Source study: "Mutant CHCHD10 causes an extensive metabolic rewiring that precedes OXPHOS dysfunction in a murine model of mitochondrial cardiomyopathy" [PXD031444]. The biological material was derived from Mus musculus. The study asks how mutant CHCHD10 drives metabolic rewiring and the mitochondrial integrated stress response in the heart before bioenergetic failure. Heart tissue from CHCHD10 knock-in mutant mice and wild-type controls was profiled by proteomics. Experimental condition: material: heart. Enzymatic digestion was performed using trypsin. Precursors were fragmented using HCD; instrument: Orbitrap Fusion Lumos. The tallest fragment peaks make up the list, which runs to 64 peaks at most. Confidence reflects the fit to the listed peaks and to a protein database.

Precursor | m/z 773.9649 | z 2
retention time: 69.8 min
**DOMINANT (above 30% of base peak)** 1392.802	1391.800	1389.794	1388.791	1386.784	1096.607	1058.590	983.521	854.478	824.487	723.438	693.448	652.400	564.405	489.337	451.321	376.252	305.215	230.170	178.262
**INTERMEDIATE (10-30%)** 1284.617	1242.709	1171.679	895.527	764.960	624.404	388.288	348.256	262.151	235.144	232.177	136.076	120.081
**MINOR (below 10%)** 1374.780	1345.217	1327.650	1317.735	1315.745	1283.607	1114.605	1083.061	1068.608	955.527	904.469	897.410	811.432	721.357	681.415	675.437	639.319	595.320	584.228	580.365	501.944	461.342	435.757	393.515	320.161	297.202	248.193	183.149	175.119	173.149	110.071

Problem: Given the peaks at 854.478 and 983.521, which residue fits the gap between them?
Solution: The gap is 129.043, which matches glutamate (E), residue mass 129.043.

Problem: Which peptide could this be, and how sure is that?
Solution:
1) [+304.2071]-ALYAMEIK[+304.2071], probability 99%

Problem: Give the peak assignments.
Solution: 451.32 = y1, 564.41 = y2, 693.45 = y3, 824.49 = y4, 895.53 = y5, 1058.59 = y6, 1171.68 = y7, 376.25 = b1, 489.34 = b2, 652.40 = b3, 723.44 = b4, 854.48 = b5, 983.52 = b6, 1096.61 = b7, 675.44 = y3-H2O, 348.26 = a1, 461.34 = a2, 624.40 = a3, 955.53 = a6, 1068.61 = a7, 764.96 = p-H2O^2, 136.08 = immonium Y, 305.22 = whole tag

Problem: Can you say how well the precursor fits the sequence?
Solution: Theory gives m/z 773.9616; the error is then +4.3 ppm.

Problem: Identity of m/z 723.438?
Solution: m/z 723.438 corresponds to b4, i.e. the first 4 residues (ALYA), charge 1+.

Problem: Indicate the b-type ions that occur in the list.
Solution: b1, b2, b3, b4, b5, b6 and b7.

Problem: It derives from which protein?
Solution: Palmdelphin (Palmd, Q9JHU2), residues 171 to 178.